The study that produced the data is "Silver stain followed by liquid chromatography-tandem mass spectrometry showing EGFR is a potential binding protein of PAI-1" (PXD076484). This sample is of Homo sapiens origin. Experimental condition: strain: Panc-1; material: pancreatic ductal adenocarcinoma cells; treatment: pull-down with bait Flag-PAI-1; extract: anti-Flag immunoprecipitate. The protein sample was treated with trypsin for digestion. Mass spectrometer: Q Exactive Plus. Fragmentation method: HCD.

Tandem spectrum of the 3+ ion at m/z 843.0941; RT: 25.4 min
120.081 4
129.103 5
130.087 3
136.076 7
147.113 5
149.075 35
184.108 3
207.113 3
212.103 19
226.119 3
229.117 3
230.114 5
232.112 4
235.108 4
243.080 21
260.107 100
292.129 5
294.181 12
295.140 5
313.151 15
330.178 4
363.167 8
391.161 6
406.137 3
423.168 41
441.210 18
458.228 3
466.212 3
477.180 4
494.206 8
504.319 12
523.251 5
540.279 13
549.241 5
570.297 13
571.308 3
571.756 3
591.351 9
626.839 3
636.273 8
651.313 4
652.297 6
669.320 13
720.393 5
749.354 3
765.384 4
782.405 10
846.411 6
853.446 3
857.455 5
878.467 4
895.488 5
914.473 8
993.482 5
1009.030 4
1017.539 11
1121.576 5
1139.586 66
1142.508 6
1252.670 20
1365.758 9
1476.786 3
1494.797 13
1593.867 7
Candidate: MQYAPNTQVEILPQGHESPIFK
Chance of being right: 99%
Modified residues: none
Precursor mass error: +1.1 ppm
Share of listed intensity explained: 82%
Protein: Macrophage-capping protein (CAPG, P40121)
Position in protein: 320-341
Species: Homo sapiens
Order taken from the database: M1-Q2, P5-Q8, P13-Q14, P19-I20
Annotation: y1 = 147.113 | y2 = 294.181 | y4 = 504.319 | y5 = 591.351 | y6 = 720.393 | y7 = 857.455 | y8 = 914.473 | y10 = 1139.586 | y10²⁺ = 570.297 | y11 = 1252.670 | y11²⁺ = 626.839 | y12 = 1365.758 | y13 = 1494.797 | y14 = 1593.867 | y18²⁺ = 1017.539 | b2 = 260.107 | b3 = 423.168 | b4 = 494.206 | y1-H2O = 129.103 | y1-NH3 = 130.087 | y10-H2O = 1121.576 | y13-H2O = 1476.786 | y18-NH3²⁺ = 1009.030 | b2-NH3 = 243.080 | b4-NH3 = 477.180 | a2 = 232.112 | a4 = 466.212 | int(PN-CO) = 184.108 | int(YA-CO) = 207.113 | int(PN) = 212.103 | int(PQ) = 226.119 | int(VE) = 229.117 | int(TQ) = 230.114 | int(YA) = 235.108 | int(QY) = 292.129 | int(PNT-H2O) = 295.140 | int(PNT) = 313.151 | int(QYA) = 363.167 | int(PNTQ) = 441.210 | int(TQVE) = 458.228 | int(PNTQV) = 540.279 | int(PQGHE) = 549.241 | int(PQGHES) = 636.273 | int(PNTQVE) = 669.320 | F immonium = 120.081 | Y immonium = 136.076